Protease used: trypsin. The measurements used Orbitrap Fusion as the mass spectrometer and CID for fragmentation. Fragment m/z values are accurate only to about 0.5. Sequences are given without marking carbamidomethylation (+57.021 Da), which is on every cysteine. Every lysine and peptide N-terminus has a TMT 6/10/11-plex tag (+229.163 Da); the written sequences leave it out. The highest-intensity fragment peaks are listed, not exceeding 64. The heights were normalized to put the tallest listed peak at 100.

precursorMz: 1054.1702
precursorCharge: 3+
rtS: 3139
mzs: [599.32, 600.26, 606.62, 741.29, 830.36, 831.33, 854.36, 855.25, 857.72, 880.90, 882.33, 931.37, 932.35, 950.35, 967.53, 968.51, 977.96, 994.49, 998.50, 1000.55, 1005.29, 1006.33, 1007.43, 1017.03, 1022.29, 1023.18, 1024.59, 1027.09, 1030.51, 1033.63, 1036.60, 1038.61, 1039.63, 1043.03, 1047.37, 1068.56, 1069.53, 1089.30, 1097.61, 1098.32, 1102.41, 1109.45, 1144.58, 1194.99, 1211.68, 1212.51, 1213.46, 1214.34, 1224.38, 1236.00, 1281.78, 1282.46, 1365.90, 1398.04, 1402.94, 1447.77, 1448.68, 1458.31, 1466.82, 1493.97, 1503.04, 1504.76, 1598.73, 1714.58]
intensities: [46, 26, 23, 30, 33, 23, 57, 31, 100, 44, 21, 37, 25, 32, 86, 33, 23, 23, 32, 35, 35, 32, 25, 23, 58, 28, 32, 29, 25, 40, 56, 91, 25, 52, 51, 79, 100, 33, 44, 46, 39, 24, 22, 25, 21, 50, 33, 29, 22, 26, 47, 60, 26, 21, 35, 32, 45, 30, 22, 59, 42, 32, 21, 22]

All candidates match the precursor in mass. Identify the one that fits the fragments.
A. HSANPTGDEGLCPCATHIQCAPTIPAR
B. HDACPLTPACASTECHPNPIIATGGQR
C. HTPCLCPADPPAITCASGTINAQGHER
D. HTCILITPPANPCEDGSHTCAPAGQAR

D
The b and y ions that match come to 4 for A, 5 for B, 9 for C and 20 for D.

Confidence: 0.99
Fragment matches: 599.32 = y6+ | 741.29 = b4+ | 830.36 = y8+ | 854.36 = b5+ | 855.25 = b5+ isotope | 857.72 = y16++ | 931.37 = y9+ | 932.35 = y9+ isotope | 950.35 = y18++ | 967.53 = b6+ | 968.51 = b6+ isotope | 994.49 = b16-H2O++ | 998.50 = y19++ | 1047.37 = y20++ or b17++ | 1068.56 = b7+ or y10+ | 1097.61 = y21++ | 1212.51 = y12+ | 1213.46 = y12+ isotope | 1281.78 = b21++ | 1365.90 = b23++ | 1398.04 = y26++ | 1447.77 = b11+ | 1458.31 = b25++ | 1493.97 = b26++